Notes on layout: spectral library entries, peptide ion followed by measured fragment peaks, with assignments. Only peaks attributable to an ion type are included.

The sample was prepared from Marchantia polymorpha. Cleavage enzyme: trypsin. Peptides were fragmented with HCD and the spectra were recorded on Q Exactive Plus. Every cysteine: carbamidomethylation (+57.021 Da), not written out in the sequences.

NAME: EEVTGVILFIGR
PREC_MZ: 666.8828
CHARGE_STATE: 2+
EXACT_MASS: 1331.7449
mz 102.055, ab 170, annotation a1
mz 120.081, ab 536, annotation immonium F
mz 171.112, ab 95, annotation internal-IG
mz 175.118, ab 261, annotation y1
mz 201.122, ab 153, annotation internal-VT
mz 227.176, ab 75, annotation internal-IL
mz 231.096, ab 323, annotation a2
mz 232.139, ab 182, annotation y2
mz 241.080, ab 202, annotation b2-H2O
mz 258.142, ab 103, annotation internal-VTG
mz 259.091, ab 721, annotation b2
mz 340.148, ab 125, annotation b3-H2O
mz 345.222, ab 143, annotation y3
mz 357.211, ab 77, annotation internal-VTGV
mz 358.159, ab 141, annotation b3
mz 441.195, ab 175, annotation b4-H2O
mz 492.292, ab 340, annotation y4
mz 498.218, ab 113, annotation b5-H2O
mz 597.287, ab 88, annotation b6-H2O
mz 605.375, ab 638, annotation y5
mz 718.459, ab 784, annotation y6
mz 817.528, ab 213, annotation y7
mz 874.547, ab 761, annotation y8
mz 975.593, ab 999, annotation y9
mz 1074.656, ab 294, annotation y10
Confidence in the match: 99%

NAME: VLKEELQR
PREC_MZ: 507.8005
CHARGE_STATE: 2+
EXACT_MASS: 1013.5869
mz 101.071, ab 30, annotation immonium Q
mz 102.055, ab 19, annotation immonium E
mz 112.087, ab 19, annotation immonium R-NH3
mz 158.092, ab 17, annotation y1-NH3
mz 175.119, ab 162, annotation y1
mz 185.164, ab 707, annotation a2
mz 213.159, ab 153, annotation b2
mz 242.185, ab 117, annotation internal-LK
mz 286.148, ab 25, annotation y2-NH3
mz 303.174, ab 45, annotation y2
mz 341.255, ab 16, annotation b3
mz 371.230, ab 17, annotation internal-LKE
mz 393.210, ab 292, annotation y6-NH3²⁺
mz 399.233, ab 20, annotation y3-NH3
mz 401.723, ab 924, annotation y6²⁺
mz 416.261, ab 135, annotation y3
mz 449.259, ab 17, annotation y7-H2O²⁺
mz 452.288, ab 16, annotation b4-H2O
mz 458.265, ab 449, annotation y7²⁺
mz 470.297, ab 53, annotation b4
mz 498.794, ab 40, annotation precursor-H2O²⁺
mz 528.277, ab 23, annotation y4-NH3
mz 545.303, ab 324, annotation y4
mz 656.341, ab 53, annotation y5-H2O
mz 674.348, ab 919, annotation y5
mz 785.410, ab 50, annotation y6-NH3
mz 802.439, ab 999, annotation y6
mz 915.521, ab 132, annotation y7
Confidence in the match: 99%

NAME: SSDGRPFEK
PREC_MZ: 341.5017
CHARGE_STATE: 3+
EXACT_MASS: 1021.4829
mz 102.055, ab 779, annotation immonium E
mz 112.087, ab 122, annotation immonium R-NH3
mz 120.081, ab 122, annotation immonium F
mz 129.102, ab 999, annotation y1-H2O
mz 130.086, ab 836, annotation y1-NH3
mz 147.076, ab 748, annotation a2
mz 147.113, ab 862, annotation y1
mz 157.061, ab 242, annotation b2-H2O
mz 175.071, ab 375, annotation b2
mz 203.066, ab 100, annotation internal-SD
mz 214.129, ab 85, annotation internal-GR
mz 217.133, ab 73, annotation internal-PF-CO
mz 245.128, ab 85, annotation internal-PF
mz 258.145, ab 190, annotation y2-H2O
mz 276.154, ab 117, annotation y2
mz 329.156, ab 189, annotation internal-DGR
mz 367.202, ab 764, annotation y6²⁺
mz 374.170, ab 100, annotation b7²⁺
mz 415.712, ab 63, annotation y7-H2O²⁺
mz 416.189, ab 133, annotation internal-SDGR
mz 424.716, ab 675, annotation y7²⁺
mz 458.250, ab 121, annotation internal-GRPF
mz 459.229, ab 89, annotation y8-H2O²⁺
mz 468.232, ab 692, annotation y8²⁺
mz 520.280, ab 150, annotation y4
mz 716.371, ab 73, annotation y6-NH3
mz 733.402, ab 173, annotation y6
mz 848.426, ab 68, annotation y7
Confidence in the match: 99%

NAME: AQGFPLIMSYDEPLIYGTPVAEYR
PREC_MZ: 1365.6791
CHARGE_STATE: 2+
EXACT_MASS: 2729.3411
mz 120.081, ab 129, annotation immonium F
mz 175.118, ab 137, annotation y1
mz 183.075, ab 68, annotation b2-NH3
mz 183.148, ab 148, annotation internal-PL-CO
mz 200.102, ab 355, annotation b2
mz 211.143, ab 346, annotation internal-PL
mz 257.123, ab 438, annotation b3
mz 302.150, ab 108, annotation internal-GFP
mz 324.227, ab 386, annotation internal-PLI
mz 333.154, ab 63, annotation internal-QGF
mz 338.180, ab 291, annotation y2
mz 376.196, ab 400, annotation a4
mz 387.166, ab 59, annotation b4-NH3
mz 404.191, ab 203, annotation b4
mz 415.233, ab 114, annotation internal-GFPL
mz 455.266, ab 125, annotation internal-PLIM
mz 467.220, ab 74, annotation y3
mz 538.259, ab 187, annotation y4
mz 542.299, ab 70, annotation internal-PLIMS
mz 586.331, ab 103, annotation a6
mz 614.328, ab 232, annotation b6
mz 699.416, ab 211, annotation a7
mz 710.388, ab 78, annotation b7-NH3
mz 727.410, ab 337, annotation b7
mz 734.380, ab 833, annotation y6
mz 835.429, ab 145, annotation y7
mz 858.454, ab 97, annotation b8
mz 892.449, ab 621, annotation y8
mz 1055.511, ab 999, annotation y9
mz 1164.085, ab 203, annotation y20²⁺
mz 1168.596, ab 221, annotation y10
mz 1352.611, ab 97, annotation b12
mz 1378.731, ab 954, annotation y12
mz 1507.770, ab 304, annotation y13
mz 1622.801, ab 365, annotation y14
mz 1785.864, ab 224, annotation y15
mz 1872.894, ab 450, annotation y16
mz 2003.939, ab 454, annotation y17
mz 2327.163, ab 83, annotation y20
Confidence in the match: 99%

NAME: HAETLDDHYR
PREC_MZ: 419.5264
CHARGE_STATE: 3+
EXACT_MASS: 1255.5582
mz 102.055, ab 36, annotation immonium E
mz 110.071, ab 999, annotation immonium H
mz 112.087, ab 27, annotation immonium R-NH3
mz 136.076, ab 23, annotation immonium Y
mz 158.092, ab 23, annotation y1-NH3
mz 173.092, ab 104, annotation internal-AE-CO
mz 175.118, ab 183, annotation y1
mz 181.108, ab 140, annotation a2
mz 201.086, ab 102, annotation internal-AE
mz 209.103, ab 320, annotation b2
mz 238.123, ab 261, annotation y3²⁺
mz 253.092, ab 38, annotation internal-DH
mz 284.124, ab 25, annotation internal-AET-H2O
mz 286.632, ab 65, annotation y4-H2O²⁺
mz 287.124, ab 29, annotation y4-NH3²⁺
mz 295.637, ab 230, annotation y4²⁺
mz 302.132, ab 51, annotation internal-AET
mz 320.134, ab 101, annotation b3-H2O
mz 338.144, ab 65, annotation b3
mz 338.181, ab 304, annotation y2
mz 353.150, ab 74, annotation y5²⁺
mz 368.119, ab 27, annotation internal-DDH
mz 409.691, ab 55, annotation y6²⁺
mz 413.522, ab 158, annotation precursor-H2O³⁺
mz 421.181, ab 124, annotation b4-H2O
mz 439.192, ab 209, annotation b4
mz 451.210, ab 30, annotation y7-H2O²⁺
mz 460.217, ab 75, annotation y7²⁺
mz 515.732, ab 97, annotation y8-H2O²⁺
mz 551.250, ab 30, annotation y9-H2O²⁺
mz 552.275, ab 41, annotation b5
mz 560.254, ab 53, annotation y9²⁺
mz 590.268, ab 157, annotation y4
mz 667.305, ab 77, annotation b6
mz 687.282, ab 30, annotation y5-H2O
mz 705.293, ab 274, annotation y5
mz 782.330, ab 58, annotation b7
mz 818.374, ab 76, annotation y6
mz 919.431, ab 69, annotation y7
Confidence in the match: 99%